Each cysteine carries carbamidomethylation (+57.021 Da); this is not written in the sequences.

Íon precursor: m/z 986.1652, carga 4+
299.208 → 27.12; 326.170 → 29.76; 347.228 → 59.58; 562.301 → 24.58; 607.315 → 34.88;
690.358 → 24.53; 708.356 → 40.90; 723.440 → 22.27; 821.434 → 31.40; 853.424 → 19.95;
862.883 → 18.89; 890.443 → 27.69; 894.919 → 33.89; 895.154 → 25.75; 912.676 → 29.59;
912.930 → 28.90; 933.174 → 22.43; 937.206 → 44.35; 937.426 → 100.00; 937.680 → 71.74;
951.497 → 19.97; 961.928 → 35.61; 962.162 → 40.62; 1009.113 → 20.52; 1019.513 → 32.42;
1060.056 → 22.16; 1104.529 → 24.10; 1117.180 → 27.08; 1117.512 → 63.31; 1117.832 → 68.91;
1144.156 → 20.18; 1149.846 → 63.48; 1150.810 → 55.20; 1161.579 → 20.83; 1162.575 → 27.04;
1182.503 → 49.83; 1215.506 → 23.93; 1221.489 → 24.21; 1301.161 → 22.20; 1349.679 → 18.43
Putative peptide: VAKPDLVHQEAVDKEES(ph)YES(ph)SGEHES(ph)LTMESLK
Certainty: 20%
Other possibilities: VAKPDLVHQEAVDKEESYES(ph)S(ph)GEHES(ph)LTMESLK, 15%; VAKPDLVHQEAVDKEES(ph)YESS(ph)GEHES(ph)LTMESLK, 15%; VAKPDLVHQEAVDKEES(ph)Y(ph)ESSGEHES(ph)LTMESLK, 10%
Same sequence; the site is what is uncertain.
Precursor neutral mass: 3940.632 Da
What each peak is (top candidate):
299.208,b3
326.170,int. PDL
347.228,y3
562.301,int. PDLVH
607.315,y5
690.358,y6-H2O
708.356,y6
723.440,b7
821.434,y7
1019.513,y9-H3PO4
1221.489,y20-H3PO4(2+)

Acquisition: The study's record names Macaca mulatta and Rattus norvegicus. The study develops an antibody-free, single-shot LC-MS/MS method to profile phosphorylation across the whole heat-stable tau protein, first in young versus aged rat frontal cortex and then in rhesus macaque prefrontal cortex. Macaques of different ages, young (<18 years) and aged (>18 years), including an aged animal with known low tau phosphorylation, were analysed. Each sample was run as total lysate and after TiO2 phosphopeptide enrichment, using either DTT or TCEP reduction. Sample conditions: material: dorsolateral prefrontal cortex; time: 7 years of age; age group: young; extract: heat-stable fraction, TiO2 phosphopeptide enrichment. Digestion: trypsin. Instrument used: Q Exactive.